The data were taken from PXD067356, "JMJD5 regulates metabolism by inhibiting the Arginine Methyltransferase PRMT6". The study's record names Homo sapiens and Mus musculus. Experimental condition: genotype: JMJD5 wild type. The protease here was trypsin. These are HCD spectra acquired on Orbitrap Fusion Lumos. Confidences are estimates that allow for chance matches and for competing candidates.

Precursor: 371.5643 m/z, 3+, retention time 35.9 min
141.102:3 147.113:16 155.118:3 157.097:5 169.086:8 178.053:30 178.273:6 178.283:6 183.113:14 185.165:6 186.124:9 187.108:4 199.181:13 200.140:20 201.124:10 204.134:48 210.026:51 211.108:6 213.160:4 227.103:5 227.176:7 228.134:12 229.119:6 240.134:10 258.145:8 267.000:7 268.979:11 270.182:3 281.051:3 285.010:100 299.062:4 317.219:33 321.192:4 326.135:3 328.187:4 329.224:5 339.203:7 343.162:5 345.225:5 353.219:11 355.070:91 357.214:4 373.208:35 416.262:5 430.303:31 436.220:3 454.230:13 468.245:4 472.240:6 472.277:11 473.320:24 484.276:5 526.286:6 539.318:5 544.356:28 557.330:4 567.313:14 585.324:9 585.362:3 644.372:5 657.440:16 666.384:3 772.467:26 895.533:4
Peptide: LNLDLAGLRK (0.99)
PTMs: none | Formula: C49H89N15O14 | Monoisotopic mass: 1111.6713 Da | Mass error: -0.2 ppm | Explained intensity: 18% | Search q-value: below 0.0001 | Observed mass: 1111.671 Da
Ions assigned:
141.102 3 unknown
147.113 16 y1
155.118 3 unknown
157.097 5 unknown
169.086 8 unknown
178.053 30 unknown
178.273 6 unknown
178.283 6 unknown
183.113 14 unknown
185.165 6 unknown
186.124 9 unknown
187.108 4 unknown
199.181 13 unknown
200.140 20 a2
201.124 10 unknown
204.134 48 unknown
210.026 51 unknown
211.108 6 b2-NH3
213.160 4 unknown
227.103 5 unknown
227.176 7 unknown
228.134 12 b2
229.119 6 unknown
240.134 10 unknown
258.145 8 unknown
267.000 7 unknown
268.979 11 unknown
270.182 3 unknown
281.051 3 unknown
285.010 100 unknown
299.062 4 unknown
317.219 33 unknown
321.192 4 unknown
326.135 3 unknown
328.187 4 unknown
329.224 5 y6++
339.203 7 unknown
343.162 5 unknown
345.225 5 unknown
353.219 11 unknown
355.070 91 unknown
357.214 4 unknown
373.208 35 unknown
416.262 5 unknown
430.303 31 unknown
436.220 3 unknown
454.230 13 unknown
468.245 4 unknown
472.240 6 unknown
472.277 11 unknown
473.320 24 y4
484.276 5 unknown
526.286 6 unknown
539.318 5 unknown
544.356 28 y5
557.330 4 unknown
567.313 14 unknown
585.324 9 unknown
585.362 3 unknown
644.372 5 unknown
657.440 16 y6
666.384 3 unknown
772.467 26 y7
895.533 4 unknown